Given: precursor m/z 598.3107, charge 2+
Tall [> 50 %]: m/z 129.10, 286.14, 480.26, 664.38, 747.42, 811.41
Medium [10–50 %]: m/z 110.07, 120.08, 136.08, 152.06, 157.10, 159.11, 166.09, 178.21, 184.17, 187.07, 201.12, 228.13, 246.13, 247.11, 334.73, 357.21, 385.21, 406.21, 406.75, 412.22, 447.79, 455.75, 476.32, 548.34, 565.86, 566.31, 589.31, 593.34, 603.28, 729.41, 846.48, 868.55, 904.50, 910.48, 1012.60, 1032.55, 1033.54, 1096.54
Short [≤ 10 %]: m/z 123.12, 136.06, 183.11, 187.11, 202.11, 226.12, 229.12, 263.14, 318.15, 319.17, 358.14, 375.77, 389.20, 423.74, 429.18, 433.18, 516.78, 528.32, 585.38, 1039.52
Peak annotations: 664.38 y6, 811.41 y7, 480.26 y4, 286.14 b3, 747.42 y7-CH4SO, 129.10 a2, 593.34 y5, 910.48 y8, 157.10 b2, 1096.54 y10, 120.08 Imm-F, 455.75 y8(2+), 166.09 y1, 589.31 precursor-H2O(2+), 566.31 precursor-CH4SO(2+), 846.48 y8-CH4SO, 357.21 a4, 1032.55 y10-CH4SO, 603.28 b6, 247.11 VM[Oxidation] internal, 406.21 y7(2+), 187.07 GE internal, 201.12 EV-CO internal, 385.21 b4, 433.18 GEVM[Oxidation] internal, 229.12 EV internal, 318.15 VM[Oxidation]A internal, 1039.52 y9, 423.74 y8-CH4SO(2+)
Best candidate: VGEVM[Oxidation]AIGRTF
Certainty: firm
Other candidates: nothing close
Chemical formula: C52H86N14O16S; Monoisotopic mass: 1194.6067 Da; Error: +0.1 ppm; Explained intensity: 61%; Bond coverage: 8 of 10; Species: Homo sapiens; Measured neutral mass: 1194.607 Da; Residues whose order the peaks leave open: G8-T10

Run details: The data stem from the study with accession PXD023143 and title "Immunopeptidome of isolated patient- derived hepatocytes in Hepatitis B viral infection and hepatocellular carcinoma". This one is from Homo sapiens. The sample: extract: HLA-I bound peptides (immunoprecipitation). The analysis was done without digesting the sample with a protease. The fragmentation method was HCD, and the measurements were made on Orbitrap Fusion Lumos.